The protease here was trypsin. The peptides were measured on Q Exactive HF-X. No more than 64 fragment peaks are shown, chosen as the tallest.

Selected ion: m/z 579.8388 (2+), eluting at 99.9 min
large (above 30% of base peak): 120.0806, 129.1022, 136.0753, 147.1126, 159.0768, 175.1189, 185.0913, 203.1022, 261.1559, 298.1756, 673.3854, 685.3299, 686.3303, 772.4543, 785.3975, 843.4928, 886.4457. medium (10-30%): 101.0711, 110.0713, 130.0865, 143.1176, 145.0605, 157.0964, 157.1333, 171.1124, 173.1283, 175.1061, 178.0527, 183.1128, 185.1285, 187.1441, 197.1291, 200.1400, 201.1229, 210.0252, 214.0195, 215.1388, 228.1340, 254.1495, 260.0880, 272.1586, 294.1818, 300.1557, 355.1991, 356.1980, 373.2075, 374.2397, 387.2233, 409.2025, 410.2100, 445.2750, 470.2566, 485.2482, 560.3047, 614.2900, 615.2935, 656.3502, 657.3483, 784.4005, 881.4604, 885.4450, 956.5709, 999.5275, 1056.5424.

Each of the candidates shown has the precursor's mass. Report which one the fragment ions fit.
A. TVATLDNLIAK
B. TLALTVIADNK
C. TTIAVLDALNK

Selected: C, TTIAVLDALNK.

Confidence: very strong
Peak labels: 129.1022 y1-H2O+, 130.0865 y1-NH3+, 147.1126 y1+, 175.1061 a2+, 185.0913 b2-H2O+, 203.1022 b2+, 261.1559 y2+, 298.1756 b3-H2O+, 300.1557 LDA internal, 374.2397 y3+, 387.2233 b4+, 445.2750 y4+, 560.3047 y5+, 673.3854 y6+, 772.4543 y7+, 843.4928 y8+, 956.5709 y9+